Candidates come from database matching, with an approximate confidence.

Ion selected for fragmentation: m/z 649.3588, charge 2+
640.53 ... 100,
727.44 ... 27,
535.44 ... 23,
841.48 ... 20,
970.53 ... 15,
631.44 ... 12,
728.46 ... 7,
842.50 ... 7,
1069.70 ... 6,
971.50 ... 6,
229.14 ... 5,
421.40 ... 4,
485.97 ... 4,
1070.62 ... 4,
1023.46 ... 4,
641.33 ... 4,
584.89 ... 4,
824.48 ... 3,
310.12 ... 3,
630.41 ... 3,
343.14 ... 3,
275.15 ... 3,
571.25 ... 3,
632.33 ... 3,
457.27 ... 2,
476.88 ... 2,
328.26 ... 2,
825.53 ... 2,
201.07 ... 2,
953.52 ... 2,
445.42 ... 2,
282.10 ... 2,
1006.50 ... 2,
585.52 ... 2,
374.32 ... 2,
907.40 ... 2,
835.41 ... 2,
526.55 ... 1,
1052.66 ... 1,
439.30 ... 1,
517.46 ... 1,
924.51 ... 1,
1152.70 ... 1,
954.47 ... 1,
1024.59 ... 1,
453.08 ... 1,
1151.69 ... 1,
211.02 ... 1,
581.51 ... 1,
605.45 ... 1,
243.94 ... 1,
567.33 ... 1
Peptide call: EVVENPNAAVKK (high)
Calculated mass: 1296.7038 Da | Error: -0.6 ppm | Explained intensity: 84% | Taxon: Clostridioides difficile
Annotated peaks:
640.53 parent-H2O 2+
727.44 y7
535.44 y10 2+
841.48 y8
970.53 y9
728.46 y7 13C
842.50 y8 13C
1069.70 y10
971.50 y9 13C
229.14 b2
421.40 y8 2+
485.97 y9 2+
1070.62 y10 13C
1023.46 b10
584.89 y11 2+
824.48 y8-NH3
310.12 b3-H2O
630.41 y6
275.15 y2
571.25 b5
457.27 b4
476.88 y9-H2O 2+
328.26 b3
825.53 y8-NH3 13C
374.32 y3
1024.59 b10 13C

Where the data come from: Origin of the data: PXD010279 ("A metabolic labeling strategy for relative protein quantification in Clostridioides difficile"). Sample organism: Clostridioides difficile 630. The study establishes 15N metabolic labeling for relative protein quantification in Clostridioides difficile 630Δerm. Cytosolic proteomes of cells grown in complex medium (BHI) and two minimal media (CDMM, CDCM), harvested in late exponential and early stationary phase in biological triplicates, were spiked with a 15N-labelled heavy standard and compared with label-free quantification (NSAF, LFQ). Recorded for this sample: strain: 630Δerm; material: cells; extract: cytosolic protein fraction; medium: brain heart infusion (BHI) complex medium; time: late exponential phase; internal standard: 15N-labelled cells grown on 15N-CDCM. Protein digestion was performed with trypsin. MS instrument: LTQ Orbitrap Velos | fragmentation: CID. Fragments were measured at unit resolution, so match them within 0.5 m/z.